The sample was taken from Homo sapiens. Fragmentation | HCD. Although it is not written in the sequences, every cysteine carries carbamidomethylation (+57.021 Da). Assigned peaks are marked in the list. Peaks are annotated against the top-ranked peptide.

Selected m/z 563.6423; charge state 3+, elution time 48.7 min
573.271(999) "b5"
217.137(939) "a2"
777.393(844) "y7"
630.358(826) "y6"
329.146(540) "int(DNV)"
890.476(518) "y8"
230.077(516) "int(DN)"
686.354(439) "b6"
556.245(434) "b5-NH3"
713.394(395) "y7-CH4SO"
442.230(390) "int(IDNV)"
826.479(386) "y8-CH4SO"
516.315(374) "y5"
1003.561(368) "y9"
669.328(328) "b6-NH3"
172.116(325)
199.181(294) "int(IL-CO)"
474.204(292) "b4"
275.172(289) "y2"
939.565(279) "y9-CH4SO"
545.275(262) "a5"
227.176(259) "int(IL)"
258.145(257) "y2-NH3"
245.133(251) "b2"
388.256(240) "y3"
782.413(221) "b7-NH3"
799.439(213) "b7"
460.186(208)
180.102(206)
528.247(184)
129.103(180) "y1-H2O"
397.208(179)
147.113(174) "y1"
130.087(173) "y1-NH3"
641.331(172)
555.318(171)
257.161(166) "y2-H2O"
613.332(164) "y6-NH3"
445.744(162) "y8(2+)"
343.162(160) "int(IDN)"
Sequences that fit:
1. MIDNVILLM[Oxidation]NGALQK | secure, 99%
Mods: oxidation on M9
Matched intensity: 90%
From protein: V-type proton ATPase subunit d 2 (ATP6V0D2, Q8N8Y2)
Location: 105-119
Organism: Homo sapiens
Order not fixed by the main ion series: M1-I2, D3-N4, G11-A12